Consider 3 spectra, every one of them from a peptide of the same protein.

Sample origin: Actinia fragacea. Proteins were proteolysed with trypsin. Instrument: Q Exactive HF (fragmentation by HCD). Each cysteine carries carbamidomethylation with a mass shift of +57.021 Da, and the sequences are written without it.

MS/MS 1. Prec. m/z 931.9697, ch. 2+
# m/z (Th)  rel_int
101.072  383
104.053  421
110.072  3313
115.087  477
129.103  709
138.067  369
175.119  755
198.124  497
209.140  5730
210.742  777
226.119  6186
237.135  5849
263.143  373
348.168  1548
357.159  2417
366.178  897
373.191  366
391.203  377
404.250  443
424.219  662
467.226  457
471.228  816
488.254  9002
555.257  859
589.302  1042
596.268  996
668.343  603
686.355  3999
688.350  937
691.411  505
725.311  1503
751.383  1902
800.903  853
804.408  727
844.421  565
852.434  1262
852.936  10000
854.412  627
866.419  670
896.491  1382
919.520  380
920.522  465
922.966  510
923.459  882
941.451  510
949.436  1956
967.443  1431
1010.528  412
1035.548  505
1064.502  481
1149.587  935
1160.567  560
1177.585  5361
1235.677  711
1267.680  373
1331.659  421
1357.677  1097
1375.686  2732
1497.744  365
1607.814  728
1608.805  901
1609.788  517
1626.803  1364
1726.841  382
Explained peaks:
imm. Q: 101.072
imm. M: 104.053
imm. H: 110.072
internal PQ-CO: 198.124
a2: 209.140
internal PQ: 226.119
b2: 237.135
y2: 263.143
b3-H2O: 348.168
internal PQM: 357.159
b3: 366.178
y3-H2O: 373.191
y3: 391.203
internal PTPQ: 424.219
b4: 467.226
y4-NH3: 471.228
y4: 488.254
internal PTPQM: 555.257
y5: 589.302
b5: 596.268
y6-H2O: 668.343
y6: 686.355
b12²⁺: 688.350
b6: 725.311
b14²⁺: 800.903
b15²⁺: 866.419
y8: 896.491
precursor-H2O²⁺: 922.966
precursor-NH3²⁺: 923.459
b8-H2O: 949.436
b8: 967.443
y9: 1010.528
b9: 1064.502
a10: 1149.587
b10-NH3: 1160.567
b10: 1177.585
y11: 1267.680
b12-H2O: 1357.677
b12: 1375.686
y14-H2O: 1608.805
y14-NH3: 1609.788
y14: 1626.803
Best hit: HVETEEKNPLPTPQML
Estimated probability: 99%

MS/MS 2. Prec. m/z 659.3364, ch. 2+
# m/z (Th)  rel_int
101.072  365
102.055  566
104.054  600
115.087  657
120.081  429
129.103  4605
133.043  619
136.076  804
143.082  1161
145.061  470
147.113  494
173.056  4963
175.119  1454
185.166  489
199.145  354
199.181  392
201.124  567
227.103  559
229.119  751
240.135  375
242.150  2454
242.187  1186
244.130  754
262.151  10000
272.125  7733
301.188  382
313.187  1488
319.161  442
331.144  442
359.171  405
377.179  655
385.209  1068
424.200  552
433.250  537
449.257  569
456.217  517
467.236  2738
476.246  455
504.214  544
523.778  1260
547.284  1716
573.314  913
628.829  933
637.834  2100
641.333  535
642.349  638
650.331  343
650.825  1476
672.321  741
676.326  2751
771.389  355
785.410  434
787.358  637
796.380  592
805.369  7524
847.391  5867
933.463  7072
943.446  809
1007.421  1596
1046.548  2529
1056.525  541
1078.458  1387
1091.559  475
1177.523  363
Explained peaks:
imm. E: 102.055
a1: 145.061
b1: 173.056
y1: 175.119
internal IK: 242.187
a2: 244.130
y2: 262.151
b2: 272.125
y3-H2O: 359.171
y3: 377.179
b3: 385.209
y8²⁺: 467.236
y4: 476.246
y9²⁺: 523.778
y5: 547.284
y10²⁺: 573.314
b5: 642.349
precursor-H2O²⁺: 650.331
precursor-NH3²⁺: 650.825
y6: 676.326
b6: 771.389
y7-H2O: 787.358
y7: 805.369
y8: 933.463
y9: 1046.548
b9: 1056.525
Best hit: [Carbamyl]-EVIKEEAVDSR
Estimated probability: 90%

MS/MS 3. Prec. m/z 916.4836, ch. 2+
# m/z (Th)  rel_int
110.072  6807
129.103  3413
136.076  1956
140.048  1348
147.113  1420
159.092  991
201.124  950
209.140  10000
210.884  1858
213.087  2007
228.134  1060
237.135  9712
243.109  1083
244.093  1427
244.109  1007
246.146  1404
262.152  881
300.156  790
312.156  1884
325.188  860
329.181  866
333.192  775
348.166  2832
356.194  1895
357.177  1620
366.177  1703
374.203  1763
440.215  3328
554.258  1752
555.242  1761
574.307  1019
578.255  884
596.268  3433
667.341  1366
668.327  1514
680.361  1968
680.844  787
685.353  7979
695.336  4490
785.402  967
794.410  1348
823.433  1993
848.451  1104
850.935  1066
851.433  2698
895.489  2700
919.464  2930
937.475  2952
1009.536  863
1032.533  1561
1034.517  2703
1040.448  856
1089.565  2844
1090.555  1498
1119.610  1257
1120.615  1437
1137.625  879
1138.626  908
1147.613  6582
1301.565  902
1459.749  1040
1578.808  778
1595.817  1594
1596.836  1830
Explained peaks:
imm. H: 110.072
a2: 209.140
internal PD: 213.087
y2-H2O: 228.134
b2: 237.135
internal QN: 243.109
y2: 246.146
internal PDV: 312.156
internal NPL: 325.188
b3-H2O: 348.166
y3-H2O: 356.194
y3-NH3: 357.177
b3: 366.177
y3: 374.203
internal PDVQ: 440.215
internal PDVQN: 554.258
b10²⁺: 574.307
b5-H2O: 578.255
b5: 596.268
y6-H2O: 667.341
y6-NH3: 668.327
y6: 685.353
b6: 695.336
b14-NH3²⁺: 785.402
b7: 823.433
b15²⁺: 850.935
y8: 895.489
b8-H2O: 919.464
b8: 937.475
y9: 1009.536
y10-H2O: 1119.610
y10-H2O iso1: 1120.615
y10: 1137.625
y10 iso1: 1138.626
b10: 1147.613
y14-NH3: 1578.808
y14: 1595.817
Best hit: HVETEVKNPLPDVQNI
Estimated probability: 99%

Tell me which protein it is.
Microtubule-associated protein futsch-like (LOC116298974, A0A6P8ICI1, Actinia tenebrosa).

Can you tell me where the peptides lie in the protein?
HVETEVKNPLPDVQNI (98-113), EVIKEEAVDSR (151-161), HVETEEKNPLPTPQML (174-189).

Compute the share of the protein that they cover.
In residues: 43 of 348, or 12%.